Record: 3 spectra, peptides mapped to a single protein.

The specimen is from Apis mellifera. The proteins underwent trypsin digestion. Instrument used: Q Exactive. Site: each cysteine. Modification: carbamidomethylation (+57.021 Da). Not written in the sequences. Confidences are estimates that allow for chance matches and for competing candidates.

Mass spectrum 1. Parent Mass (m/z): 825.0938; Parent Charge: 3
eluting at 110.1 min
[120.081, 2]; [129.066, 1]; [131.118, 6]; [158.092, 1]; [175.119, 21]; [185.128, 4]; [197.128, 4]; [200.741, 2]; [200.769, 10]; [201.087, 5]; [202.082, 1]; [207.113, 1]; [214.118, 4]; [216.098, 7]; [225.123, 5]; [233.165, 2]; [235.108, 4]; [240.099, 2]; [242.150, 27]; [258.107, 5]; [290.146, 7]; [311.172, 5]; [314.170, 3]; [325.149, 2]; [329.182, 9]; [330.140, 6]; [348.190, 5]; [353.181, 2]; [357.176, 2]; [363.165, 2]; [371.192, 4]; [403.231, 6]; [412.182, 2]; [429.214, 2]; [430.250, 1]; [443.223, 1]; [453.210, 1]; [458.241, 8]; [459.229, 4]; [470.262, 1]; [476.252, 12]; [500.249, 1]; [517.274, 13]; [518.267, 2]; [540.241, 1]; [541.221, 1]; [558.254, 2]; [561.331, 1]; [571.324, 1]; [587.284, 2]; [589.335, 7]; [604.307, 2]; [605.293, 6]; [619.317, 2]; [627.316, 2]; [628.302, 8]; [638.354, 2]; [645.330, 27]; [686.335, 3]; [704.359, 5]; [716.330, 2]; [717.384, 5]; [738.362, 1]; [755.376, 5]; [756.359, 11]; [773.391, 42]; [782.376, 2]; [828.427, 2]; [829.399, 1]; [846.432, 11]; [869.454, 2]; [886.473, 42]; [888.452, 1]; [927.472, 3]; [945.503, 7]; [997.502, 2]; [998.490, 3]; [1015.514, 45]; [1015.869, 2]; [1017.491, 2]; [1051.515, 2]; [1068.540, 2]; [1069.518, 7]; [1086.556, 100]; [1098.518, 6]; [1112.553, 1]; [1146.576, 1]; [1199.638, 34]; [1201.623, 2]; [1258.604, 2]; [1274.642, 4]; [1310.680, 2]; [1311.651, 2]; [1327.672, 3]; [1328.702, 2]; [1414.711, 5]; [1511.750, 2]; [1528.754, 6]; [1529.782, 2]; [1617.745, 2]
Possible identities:
  IQSFIQEVNSQIAELQQNLDR (0.99)
Peak identities: 1086.56 -> y9 | 1015.51 -> y8 | 773.39 -> y6 | 886.47 -> y7 | 1199.64 -> y10 | 645.33 -> y5 | 242.15 -> b2 | 175.12 -> y1 | 517.27 -> y4 | 476.25 -> b4 | 756.36 -> y6-17 | 846.43 -> b7 | 329.18 -> b3 | 458.24 -> b4-18 | 628.30 -> y5-17 | 290.15 -> y2 | 589.34 -> b5 | 216.10 -> int QS | 945.50 -> b8 | 1069.52 -> y9-17 | 403.23 -> y3 | 330.14 -> int NSQ | 1528.75 -> y13 | 258.11 -> int QE | 717.38 -> b6 | 225.12 -> b2-17 | 348.19 -> int SFI | 1414.71 -> y12 | 311.17 -> b3-18 | 755.38 -> y6-18 | 201.09 -> int AE | 185.13 -> int IA | 459.23 -> b4-17 | 214.12 -> int VN | 1274.64 -> b11 | 235.11 -> int SF | 371.19 -> int IQE | 314.17 -> int IAE | 998.49 -> y8-17 | 1068.54 -> y9-18 | 869.45 -> y7-17 | 997.50 -> y8-18 | 1511.75 -> y13-17 | 357.18 -> int QEV | 363.17 -> int QSF | 627.32 -> y5-18 | 828.43 -> b7-18 | 120.08 -> Imm-F | 1310.68 -> y11-17 | 353.18 -> int IQE-18 | 240.10 -> int QE-18 | 829.40 -> b7-17 | 571.32 -> b5-18 | 500.25 -> y4-17 | 1146.58 -> b10 | 470.26 -> int IQEV | 202.08 -> int NS | 207.11 -> int SF-28 | 443.22 -> int NSQI | 158.09 -> y1-17

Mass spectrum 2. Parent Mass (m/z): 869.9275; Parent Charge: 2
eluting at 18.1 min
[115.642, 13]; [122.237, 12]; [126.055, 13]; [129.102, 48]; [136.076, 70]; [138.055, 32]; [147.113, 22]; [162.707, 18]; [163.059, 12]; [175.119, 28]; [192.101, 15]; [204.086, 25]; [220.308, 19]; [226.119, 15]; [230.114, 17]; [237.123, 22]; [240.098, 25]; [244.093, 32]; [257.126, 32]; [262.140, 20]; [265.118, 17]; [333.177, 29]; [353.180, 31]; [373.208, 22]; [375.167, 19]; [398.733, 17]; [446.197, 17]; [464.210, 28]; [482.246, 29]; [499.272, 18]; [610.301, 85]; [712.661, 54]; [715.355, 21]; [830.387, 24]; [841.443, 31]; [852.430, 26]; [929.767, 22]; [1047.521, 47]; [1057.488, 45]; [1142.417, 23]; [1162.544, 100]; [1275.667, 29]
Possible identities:
  YTQAIDSEQKEIADK (0.99)
Peak identities: 1162.54 -> y10 | 136.08 -> Imm-Y | 129.10 -> y1-18 | 1047.52 -> y9 | 333.18 -> y3 | 1275.67 -> y11 | 464.21 -> b4 | 147.11 -> y1 | 237.12 -> a2 | 262.14 -> y2 | 375.17 -> b3-18 | 446.20 -> b4-18 | 265.12 -> b2

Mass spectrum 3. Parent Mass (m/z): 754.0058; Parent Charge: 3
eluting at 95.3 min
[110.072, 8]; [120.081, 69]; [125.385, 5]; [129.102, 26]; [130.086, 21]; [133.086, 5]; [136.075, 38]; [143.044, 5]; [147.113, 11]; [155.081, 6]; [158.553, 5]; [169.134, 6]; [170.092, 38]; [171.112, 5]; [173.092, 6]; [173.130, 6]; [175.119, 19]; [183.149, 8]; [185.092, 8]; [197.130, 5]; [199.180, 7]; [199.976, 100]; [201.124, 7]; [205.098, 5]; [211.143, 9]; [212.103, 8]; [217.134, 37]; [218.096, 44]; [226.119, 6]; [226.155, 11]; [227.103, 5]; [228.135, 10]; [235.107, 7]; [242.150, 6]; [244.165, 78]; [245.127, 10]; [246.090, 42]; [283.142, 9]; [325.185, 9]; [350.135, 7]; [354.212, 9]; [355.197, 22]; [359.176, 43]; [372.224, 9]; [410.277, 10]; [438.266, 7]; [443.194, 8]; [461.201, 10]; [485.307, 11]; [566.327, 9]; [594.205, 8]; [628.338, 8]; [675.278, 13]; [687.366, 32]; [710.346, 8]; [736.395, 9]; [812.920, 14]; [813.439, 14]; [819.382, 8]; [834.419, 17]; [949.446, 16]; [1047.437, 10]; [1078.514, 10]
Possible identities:
  NMIPFSEMTMEDFSDIQPK (0.99)
Peak identities: 244.17 -> y2 | 120.08 -> Imm-F | 218.10 -> a2 | 359.18 -> b3 | 246.09 -> b2 | 217.13 -> int PF-28 | 687.37 -> y6 | 129.10 -> y1-18 | 355.20 -> y3-17 | 130.09 -> y1-17 | 226.16 -> y2-18 | 485.31 -> y4 | 147.11 -> y1 | 1078.51 -> y9 | 461.20 -> int PFSE | 245.13 -> int PF | 354.21 -> y3-18 | 211.14 -> int IP | 372.22 -> y3 | 183.15 -> int IP-28 | 235.11 -> int FS | 350.14 -> int DFS | 226.12 -> int QP | 242.15 -> int IQ

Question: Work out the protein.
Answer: ATP synthase subunit d, mitochondrial (LOC410557, A0A7M7GTN2).

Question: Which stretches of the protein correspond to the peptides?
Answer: YTQAIDSEQKEIADK (84-98), IQSFIQEVNSQIAELQQNLDR (99-119), NMIPFSEMTMEDFSDIQPK (122-140).

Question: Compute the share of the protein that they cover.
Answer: The protein has 174 residues and they cover 55 of them (32%).